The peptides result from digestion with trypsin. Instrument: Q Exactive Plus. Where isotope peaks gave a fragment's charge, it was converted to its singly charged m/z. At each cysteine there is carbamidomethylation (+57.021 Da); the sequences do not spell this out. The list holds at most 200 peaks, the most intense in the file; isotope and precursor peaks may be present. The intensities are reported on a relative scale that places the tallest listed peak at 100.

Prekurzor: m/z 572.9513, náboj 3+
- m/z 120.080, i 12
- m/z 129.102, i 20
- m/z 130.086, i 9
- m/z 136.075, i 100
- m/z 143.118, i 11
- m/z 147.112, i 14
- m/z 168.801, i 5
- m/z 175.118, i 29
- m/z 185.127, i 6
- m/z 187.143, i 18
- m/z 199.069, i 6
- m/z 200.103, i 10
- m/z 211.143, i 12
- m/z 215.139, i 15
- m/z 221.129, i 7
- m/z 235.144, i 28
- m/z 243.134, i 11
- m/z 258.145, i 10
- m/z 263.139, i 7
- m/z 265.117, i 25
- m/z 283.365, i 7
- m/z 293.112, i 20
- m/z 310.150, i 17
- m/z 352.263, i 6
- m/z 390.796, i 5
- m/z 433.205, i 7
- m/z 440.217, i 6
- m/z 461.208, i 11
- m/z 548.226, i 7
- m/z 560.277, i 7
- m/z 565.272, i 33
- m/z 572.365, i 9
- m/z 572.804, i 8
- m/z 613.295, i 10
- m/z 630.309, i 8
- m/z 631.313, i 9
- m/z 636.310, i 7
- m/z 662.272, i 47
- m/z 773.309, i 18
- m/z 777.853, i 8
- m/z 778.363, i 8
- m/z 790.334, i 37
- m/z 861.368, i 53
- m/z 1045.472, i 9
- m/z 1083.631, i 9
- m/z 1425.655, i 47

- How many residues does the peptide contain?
  Residue count: 15.

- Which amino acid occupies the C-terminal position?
  R = arginine.

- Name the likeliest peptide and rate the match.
  LTNETLALAQNDEER (confidence 0.99)

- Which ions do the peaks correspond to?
  y7+	861.368
y5+	662.272
y6+	790.334
y1+	175.118
y6-NH3+	773.309
a2+	187.143
b2+	215.139
y9+	1045.472
y11++	630.309
y4+	548.226
y3+	433.205
b4-H2O+	440.217